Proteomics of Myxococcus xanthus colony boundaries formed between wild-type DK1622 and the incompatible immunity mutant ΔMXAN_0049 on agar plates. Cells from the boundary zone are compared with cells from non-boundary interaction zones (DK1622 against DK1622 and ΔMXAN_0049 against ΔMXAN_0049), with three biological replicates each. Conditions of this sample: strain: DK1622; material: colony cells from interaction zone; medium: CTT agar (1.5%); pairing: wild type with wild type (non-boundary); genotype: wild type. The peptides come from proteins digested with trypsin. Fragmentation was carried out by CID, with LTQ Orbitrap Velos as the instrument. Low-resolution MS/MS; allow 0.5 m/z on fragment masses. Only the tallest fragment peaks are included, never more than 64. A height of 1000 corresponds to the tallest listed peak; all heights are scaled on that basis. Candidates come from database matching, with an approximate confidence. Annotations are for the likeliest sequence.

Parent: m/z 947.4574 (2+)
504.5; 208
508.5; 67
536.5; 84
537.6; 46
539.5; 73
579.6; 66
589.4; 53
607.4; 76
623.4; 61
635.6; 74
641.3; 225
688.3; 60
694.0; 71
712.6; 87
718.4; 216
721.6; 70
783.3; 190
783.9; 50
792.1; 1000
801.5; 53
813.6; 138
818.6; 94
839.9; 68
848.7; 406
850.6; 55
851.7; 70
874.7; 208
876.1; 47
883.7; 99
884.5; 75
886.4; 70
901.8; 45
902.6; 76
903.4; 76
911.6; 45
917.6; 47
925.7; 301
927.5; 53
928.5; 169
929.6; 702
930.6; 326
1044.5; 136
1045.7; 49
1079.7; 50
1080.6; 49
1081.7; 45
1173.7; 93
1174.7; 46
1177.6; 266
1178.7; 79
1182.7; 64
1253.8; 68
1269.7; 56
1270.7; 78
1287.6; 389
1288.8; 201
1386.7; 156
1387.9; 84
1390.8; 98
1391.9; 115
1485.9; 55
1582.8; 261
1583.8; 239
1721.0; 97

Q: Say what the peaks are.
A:
ion	m/z
y_15++	792.1
y_16++	848.7
y_12	1287.6
y_15	1582.8
y_15 isotope	1583.8
y_6	641.3
y_5	504.5
b_17++	874.7
y_13	1386.7
y_8	813.6
y_10	1044.5
b_13	1390.8
y_11	1173.7
y_7	712.6
y_12-NH3	1270.7
b_6	607.4
y_13++	694.0
b_7	721.6
b_12	1253.8
b_5	508.5
a_6	579.6
b_11	1182.7
y_6-H2O	623.4
y_12-H2O	1269.7
y_14	1485.9
b_8	850.6
b_6-H2O	589.4
y_10 isotope	1045.7
y_11 isotope	1174.7

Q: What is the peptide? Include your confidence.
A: TPLPVVNEC[Carbamidomethyl]ATAHGGQDK
Estimated confidence: 0.99

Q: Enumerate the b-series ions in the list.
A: b5, b6, b7, b8, b11, b12, b13 and b17.

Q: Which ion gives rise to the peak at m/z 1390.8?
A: The ion observed at m/z 1390.8 is b_13. It represents the first 13 residues (TPLPVVNECATAH), charge 1+.

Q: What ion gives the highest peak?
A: m/z 792.1 is identified as y_15++, representing the last 15 residues (PVVNECATAHGGQDK), charge 2+.

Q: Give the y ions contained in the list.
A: y5, y6, y7, y8, y10, y11, y12, y13, y14, y15 and y16.